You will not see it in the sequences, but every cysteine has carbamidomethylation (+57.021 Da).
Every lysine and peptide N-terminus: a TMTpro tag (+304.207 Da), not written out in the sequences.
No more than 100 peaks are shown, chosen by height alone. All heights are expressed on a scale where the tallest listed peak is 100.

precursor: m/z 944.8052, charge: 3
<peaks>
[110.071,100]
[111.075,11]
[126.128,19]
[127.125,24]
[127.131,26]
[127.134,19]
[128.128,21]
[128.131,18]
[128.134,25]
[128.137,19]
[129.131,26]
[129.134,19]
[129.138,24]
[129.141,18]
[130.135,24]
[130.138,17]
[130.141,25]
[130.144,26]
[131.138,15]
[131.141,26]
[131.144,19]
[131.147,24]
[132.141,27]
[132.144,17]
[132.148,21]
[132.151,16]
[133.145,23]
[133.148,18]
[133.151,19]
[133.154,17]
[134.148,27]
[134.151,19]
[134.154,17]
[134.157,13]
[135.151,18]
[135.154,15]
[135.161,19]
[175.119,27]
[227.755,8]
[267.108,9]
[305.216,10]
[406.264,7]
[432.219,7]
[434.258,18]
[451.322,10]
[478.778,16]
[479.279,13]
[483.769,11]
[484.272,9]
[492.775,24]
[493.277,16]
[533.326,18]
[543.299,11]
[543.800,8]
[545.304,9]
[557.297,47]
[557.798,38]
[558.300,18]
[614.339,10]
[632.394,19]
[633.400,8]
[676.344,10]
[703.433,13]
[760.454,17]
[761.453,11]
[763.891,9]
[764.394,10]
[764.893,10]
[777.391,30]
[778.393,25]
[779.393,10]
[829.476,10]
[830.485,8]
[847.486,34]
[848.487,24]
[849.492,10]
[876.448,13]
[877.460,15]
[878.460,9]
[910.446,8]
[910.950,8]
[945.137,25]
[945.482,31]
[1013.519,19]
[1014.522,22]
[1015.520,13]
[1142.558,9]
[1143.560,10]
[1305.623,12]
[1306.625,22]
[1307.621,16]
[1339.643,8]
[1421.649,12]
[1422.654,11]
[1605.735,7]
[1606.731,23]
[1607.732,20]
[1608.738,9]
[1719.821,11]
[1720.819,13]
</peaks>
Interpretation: EVVAGSHELGQDYEHVTMLQER at M+1 (prob. 65%); or EVVAGSHELGQ[Deamidated]DYEHVTMLQER (prob. 25%)
A deamidated peptide is hard to tell from a heavier isotope of the unmodified one.
Protein: Spectrin beta chain, non-erythrocytic 1 (SPTBN1, Q01082); Protein's organism: Homo sapiens; Neutral mass: 2831.394 Da (M+1 peak)
Peak annotations, assuming the first: 110.071 imm. H | 557.297 b8^2 | 557.798 b8^2 iso1 | 847.486 b6 | 777.391 y6 | 132.141 reporter | 134.148 reporter | 175.119 y1 | 130.144 reporter | 131.141 reporter | 127.131 reporter | 129.131 reporter | 130.141 reporter | 778.393 y6 iso1 | 128.134 reporter | 127.125 reporter | 130.135 reporter | 492.775 b7^2 | 848.487 b6 iso1 | 129.138 reporter | 131.147 reporter | 1606.731 y13 iso1 | 133.145 reporter | 1306.625 y10 iso1 | 1014.522 y8 iso1 | 128.128 reporter | 132.148 reporter | 1607.732 y13 iso2 | 128.137 reporter | 131.144 reporter | 135.161 reporter | 133.151 reporter | 129.134 reporter | 127.134 reporter | 1013.519 y8 | 134.151 reporter | 126.128 reporter | 632.394 b3 | 558.300 b8^2 iso2 | 129.141 reporter | 533.326 b2 | 135.151 reporter | 128.131 reporter | 434.258 b1 | 133.148 reporter | 133.154 reporter | 132.144 reporter | 130.138 reporter | 134.154 reporter | 760.454 b5 | 493.277 b7^2 iso1 | 132.151 reporter | 1307.621 y10 iso2 | 131.138 reporter | 135.154 reporter | 1015.520 y8 iso2 | 134.157 reporter | 703.433 b4 | 1305.623 y10 | 483.769 b7-H2O^2 | 761.453 b5 iso1 | 111.075 imm. H iso1 | 764.394 b12^2 iso1 | 1143.560 y9 iso1 | 849.492 b6 iso2 | 676.344 y5 | 305.216 intact tag | 779.393 y6 iso2 | 829.476 b6-H2O | 764.893 b12^2 iso2 | 1608.738 y13 iso3 | 545.304 y4 | 267.108 HE internal | 1142.558 y9 | 763.891 b12^2 | 484.272 b7-H2O^2 iso1 | 830.485 b6-H2O iso1 | 633.400 b3 iso1 | 1605.735 y13 | 432.219 y3 | 406.264 a1

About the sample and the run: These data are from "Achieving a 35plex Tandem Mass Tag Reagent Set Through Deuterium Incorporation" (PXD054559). The sample derives from Homo sapiens. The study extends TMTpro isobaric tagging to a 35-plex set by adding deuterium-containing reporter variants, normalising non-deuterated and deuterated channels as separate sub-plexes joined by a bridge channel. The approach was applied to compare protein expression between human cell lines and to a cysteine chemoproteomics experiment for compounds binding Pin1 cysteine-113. Recorded for this sample: material: cells. The protease here was trypsin. Peptides were fragmented with HCD.